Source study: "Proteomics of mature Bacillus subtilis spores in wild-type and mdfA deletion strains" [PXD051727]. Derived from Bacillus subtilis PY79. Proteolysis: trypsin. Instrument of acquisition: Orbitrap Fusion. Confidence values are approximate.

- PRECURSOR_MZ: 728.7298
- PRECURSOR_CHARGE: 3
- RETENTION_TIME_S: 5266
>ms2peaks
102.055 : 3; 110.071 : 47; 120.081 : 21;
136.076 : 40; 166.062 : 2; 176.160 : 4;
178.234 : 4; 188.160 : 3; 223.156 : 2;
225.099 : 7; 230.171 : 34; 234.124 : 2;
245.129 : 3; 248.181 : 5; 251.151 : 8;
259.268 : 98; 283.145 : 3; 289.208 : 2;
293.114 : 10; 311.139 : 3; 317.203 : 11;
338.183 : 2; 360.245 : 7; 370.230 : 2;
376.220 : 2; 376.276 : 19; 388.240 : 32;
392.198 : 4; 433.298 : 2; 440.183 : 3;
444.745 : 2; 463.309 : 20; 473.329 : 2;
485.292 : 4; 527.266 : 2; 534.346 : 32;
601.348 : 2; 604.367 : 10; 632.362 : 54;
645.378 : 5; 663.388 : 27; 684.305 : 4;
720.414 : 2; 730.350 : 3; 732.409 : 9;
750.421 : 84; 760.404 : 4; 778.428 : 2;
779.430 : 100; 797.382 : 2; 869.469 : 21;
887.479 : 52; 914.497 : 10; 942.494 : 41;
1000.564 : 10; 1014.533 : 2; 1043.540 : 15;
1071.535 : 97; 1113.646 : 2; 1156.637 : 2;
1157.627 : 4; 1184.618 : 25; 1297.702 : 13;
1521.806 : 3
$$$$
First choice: [TMT6plex]-SAPFFYEILHSEASK[TMT6plex] (99%)
Mods: a TMT 6/10/11-plex tag on the N-terminus and a TMT 6/10/11-plex tag on K15
Theoretical neutral mass: 2183.1669 Da
Precursor error: +0.3 ppm
Bonds covered: 14 of 14
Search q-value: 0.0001
Measured neutral mass: 2183.168 Da
Explained peaks:
102.055	imm E
110.071	imm H
120.081	imm F
136.076	imm Y
223.156	int LH-28
225.099	int HS
230.171	intact tag
245.129	int PF
251.151	int LH
283.145	int FY-28
289.208	a1
293.114	int YE
311.139	int FY
317.203	b1
338.183	int LHS
360.245	a2
370.230	b2-18
376.276	y1
388.240	b2
392.198	int PFF
440.183	int FYE
463.309	y2
485.292	b3
534.346	y3
604.367	a4
632.362	b4
645.378	y4-18
663.388	y4
684.305	int PFFYE
732.409	y5-18
750.421	y5
779.430	b5
869.469	y6-18
887.479	y6
914.497	a6
942.494	b6
1000.564	y7
1043.540	a7
1071.535	b7
1113.646	y8
1184.618	b8
1297.702	b9
1521.806	b11